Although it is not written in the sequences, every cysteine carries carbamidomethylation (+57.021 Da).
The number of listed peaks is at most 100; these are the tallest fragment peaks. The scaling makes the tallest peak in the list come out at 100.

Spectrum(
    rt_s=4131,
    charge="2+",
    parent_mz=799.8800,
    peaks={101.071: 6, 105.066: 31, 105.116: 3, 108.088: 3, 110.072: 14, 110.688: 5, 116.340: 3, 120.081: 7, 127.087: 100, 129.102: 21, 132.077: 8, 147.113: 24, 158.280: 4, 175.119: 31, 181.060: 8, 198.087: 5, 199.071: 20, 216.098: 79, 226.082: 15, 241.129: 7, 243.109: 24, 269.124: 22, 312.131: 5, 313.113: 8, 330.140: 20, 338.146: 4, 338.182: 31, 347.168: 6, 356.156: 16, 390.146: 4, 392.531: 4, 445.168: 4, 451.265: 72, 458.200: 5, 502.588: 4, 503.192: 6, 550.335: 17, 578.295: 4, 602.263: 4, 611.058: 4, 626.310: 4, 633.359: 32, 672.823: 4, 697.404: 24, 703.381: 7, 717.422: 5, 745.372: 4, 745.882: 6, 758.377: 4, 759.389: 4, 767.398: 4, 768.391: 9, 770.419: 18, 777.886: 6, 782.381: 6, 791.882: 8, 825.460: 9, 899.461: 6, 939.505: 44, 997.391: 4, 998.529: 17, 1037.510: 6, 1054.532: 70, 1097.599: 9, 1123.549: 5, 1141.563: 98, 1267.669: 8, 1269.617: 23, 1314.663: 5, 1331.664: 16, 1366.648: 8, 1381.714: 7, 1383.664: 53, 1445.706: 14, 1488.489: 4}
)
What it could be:
- SQNQSN(+0.98)NQFVLYR: very high
Calculated monoisotopic mass: 1597.7485 Da
Share of listed intensity explained: 56%
Organism: Homo sapiens
Neutral mass: 1597.745 Da
Ion assignments:
175.119 → y1
338.182 → y2
451.265 → y3
550.335 → y4
697.404 → y5
825.460 → y6
939.505 → y7
1054.532 → y8
1141.563 → y9
1269.617 → y10
1383.664 → y11
216.098 → b2
330.140 → b3
458.200 → b4
1037.510 → y8-NH3
1123.549 → y9-H2O
626.310 → y10-H2O++
1366.648 → y11-NH3
198.087 → b2-H2O
199.071 → b2-NH3
312.131 → b3-H2O
313.113 → b3-NH3
243.109 → int. QN
445.168 → int. NQSN(+0.98)
101.071 → imm. Q
120.081 → imm. F

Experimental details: Taxon: Homo sapiens. Sample details: extract: depleted plasma, basic reversed-phase peptide fraction; fraction: 7. MS2 fragmentation method: HCD.